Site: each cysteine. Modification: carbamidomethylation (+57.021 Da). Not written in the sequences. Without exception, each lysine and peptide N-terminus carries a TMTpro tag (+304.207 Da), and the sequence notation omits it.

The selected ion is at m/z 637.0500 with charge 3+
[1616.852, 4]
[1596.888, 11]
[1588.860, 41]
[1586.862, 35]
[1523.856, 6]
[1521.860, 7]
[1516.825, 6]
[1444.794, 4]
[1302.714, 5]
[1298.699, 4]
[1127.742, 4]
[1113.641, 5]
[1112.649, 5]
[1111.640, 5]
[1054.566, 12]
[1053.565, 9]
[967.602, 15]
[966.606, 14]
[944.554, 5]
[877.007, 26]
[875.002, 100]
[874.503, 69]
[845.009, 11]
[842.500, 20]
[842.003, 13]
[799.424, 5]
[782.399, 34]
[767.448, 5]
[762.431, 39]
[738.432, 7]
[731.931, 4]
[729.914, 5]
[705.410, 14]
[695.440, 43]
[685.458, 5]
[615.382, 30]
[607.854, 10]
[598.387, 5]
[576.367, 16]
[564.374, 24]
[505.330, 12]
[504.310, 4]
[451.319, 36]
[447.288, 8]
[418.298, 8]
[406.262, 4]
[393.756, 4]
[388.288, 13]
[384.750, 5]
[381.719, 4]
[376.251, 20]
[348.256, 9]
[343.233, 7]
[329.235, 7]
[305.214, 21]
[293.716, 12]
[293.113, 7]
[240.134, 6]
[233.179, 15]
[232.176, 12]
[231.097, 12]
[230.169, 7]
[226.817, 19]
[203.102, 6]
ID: AAGYDKPFK (confident)
Chemical formula: C71[13C]21H144N14[15N]6O22 | Precursor mass error: -0.5 ppm | Matched intensity: 25% | Bonds covered: 7 of 8 | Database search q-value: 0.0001 | Observed mass: 1908.128 Da | Residues the ladder does not order: Y4-D5
Fragment matches:
451.319  y1
598.387  y2
695.440  y3
1127.742  y4
564.374  y4^2
731.931  y7^2
767.448  y8^2
376.251  b1
447.288  b2
504.310  b3
782.399  b5
607.854  b6^2
729.914  b8^2
348.256  a1
305.214  intact tag

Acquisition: Digested with trypsin. Measured on Orbitrap Fusion Lumos.